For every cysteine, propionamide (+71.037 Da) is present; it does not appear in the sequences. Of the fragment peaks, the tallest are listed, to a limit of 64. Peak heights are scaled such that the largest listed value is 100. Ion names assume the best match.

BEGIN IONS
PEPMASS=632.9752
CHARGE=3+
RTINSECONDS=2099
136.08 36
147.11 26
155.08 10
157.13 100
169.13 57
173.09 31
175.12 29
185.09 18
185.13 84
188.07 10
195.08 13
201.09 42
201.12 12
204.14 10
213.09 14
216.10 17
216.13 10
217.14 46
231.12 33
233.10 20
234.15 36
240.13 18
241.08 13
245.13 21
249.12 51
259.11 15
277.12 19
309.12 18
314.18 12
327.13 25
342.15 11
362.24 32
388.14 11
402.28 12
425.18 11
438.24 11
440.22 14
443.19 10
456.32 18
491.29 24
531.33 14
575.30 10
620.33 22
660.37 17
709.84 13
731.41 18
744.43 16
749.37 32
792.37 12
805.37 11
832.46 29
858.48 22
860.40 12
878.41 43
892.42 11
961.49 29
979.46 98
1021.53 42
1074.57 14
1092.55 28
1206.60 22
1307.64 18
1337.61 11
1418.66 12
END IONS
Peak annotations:
147.11,y1
234.15,y2
362.24,y3
491.29,y4
620.33,y5
749.37,y6
878.41,y7
979.46,y8
1092.55,y9
1206.60,y10
1307.64,y11
792.37,y13^2+
892.42,y15^2+
185.13,b2
314.18,b3
805.37,b7
216.13,y2-H2O
860.40,y7-H2O
1418.66,y12-H2O
709.84,y12-H2O^2+
157.13,a2
173.09,internal AE-CO
201.09,internal AE
216.10,internal TN
249.12,internal EF-CO
259.11,internal EF-H2O
277.12,internal EF
388.14,internal EEE
Sequence: IAEFT(+27.99)TNLTEEEEKSK (0.80) or IAEFTT(+27.99)NLTEEEEKSK (0.10)
Observed mass: 1895.904 Da

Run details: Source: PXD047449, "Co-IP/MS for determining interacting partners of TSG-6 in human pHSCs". The sample was taken from Homo sapiens. Enzyme used for proteolysis: trypsin. Fragment spectra were generated by HCD and measured on Orbitrap Fusion.